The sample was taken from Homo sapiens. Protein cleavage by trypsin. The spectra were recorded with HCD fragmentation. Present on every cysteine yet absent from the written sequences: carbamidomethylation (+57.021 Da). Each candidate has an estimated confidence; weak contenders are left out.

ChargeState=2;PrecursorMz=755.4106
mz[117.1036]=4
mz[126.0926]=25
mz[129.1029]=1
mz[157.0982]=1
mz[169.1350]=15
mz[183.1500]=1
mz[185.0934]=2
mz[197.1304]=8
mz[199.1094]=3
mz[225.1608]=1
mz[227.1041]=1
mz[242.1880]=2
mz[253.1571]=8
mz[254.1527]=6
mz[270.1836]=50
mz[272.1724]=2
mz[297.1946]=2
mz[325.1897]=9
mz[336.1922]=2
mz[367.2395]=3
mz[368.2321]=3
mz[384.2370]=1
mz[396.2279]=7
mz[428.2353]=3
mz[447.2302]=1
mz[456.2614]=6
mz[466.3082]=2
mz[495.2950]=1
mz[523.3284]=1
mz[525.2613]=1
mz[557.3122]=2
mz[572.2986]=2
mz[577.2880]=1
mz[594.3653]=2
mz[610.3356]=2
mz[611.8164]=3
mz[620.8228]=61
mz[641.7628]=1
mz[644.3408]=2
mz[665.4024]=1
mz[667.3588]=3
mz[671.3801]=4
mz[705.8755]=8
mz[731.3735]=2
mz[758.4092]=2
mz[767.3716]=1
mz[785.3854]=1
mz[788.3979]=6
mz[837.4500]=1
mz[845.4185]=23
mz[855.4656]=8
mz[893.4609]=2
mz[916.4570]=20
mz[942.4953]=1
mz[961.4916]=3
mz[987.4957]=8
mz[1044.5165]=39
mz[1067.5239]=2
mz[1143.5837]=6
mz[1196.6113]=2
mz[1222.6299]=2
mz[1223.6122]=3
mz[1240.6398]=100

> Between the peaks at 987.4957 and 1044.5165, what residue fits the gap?
The gap amounts to 57.0208; the matching residue is glycine (G) at residue mass 57.0215.

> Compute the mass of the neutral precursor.
Evaluating 2 × (m/z − 1.00728) gives 1508.807 Da.

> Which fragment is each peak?
272.1724: y2 +PR, 456.2614: y4 +PS, 557.3122: y5 +T, 644.3408: y6 +S, 731.3735: y7 +S, 788.3979: y8 +G, 845.4185: y9 +G, 916.4570: y10 +A, 987.4957: y11 +A, 1044.5165: y12 +G, 1143.5837: y13 +V, 572.2986: y13²⁺, 1240.6398: y14 +P, 620.8228: y14²⁺, 270.1836: b2 +(+42.01)-VK, 367.2395: b3 +P, 466.3082: b4 +V, 523.3284: b5 +G, 594.3653: b6 +A, 665.4024: b7 +A, 1222.6299: y14-H2O, 1223.6122: y14-NH3, 611.8164: y14-H2O²⁺, 253.1571: b2-NH3, 242.1880: a2, 129.1029: int VG-CO, 157.0982: int VG, 169.1350: int PV-CO, 185.0934: int PS, 197.1304: int PV, 199.1094: int TP, 254.1527: int PVG, 325.1897: int PVGA, 396.2279: int PVGAA

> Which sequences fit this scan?
(+42.01)-VKPVGAAGGSSTPSPR (probable, 90%) or VK(+42.01)PVGAAGGSSTPSPR (unlikely, 5%)
The site of the modification is ambiguous.

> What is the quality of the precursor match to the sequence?
Compared with the calculated m/z (755.4046), the error amounts to +7.9 ppm.

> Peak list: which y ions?
y2, y4, y5, y6, y7, y8, y9, y10, y11, y12, y13 and y14.

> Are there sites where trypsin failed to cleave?
It has none.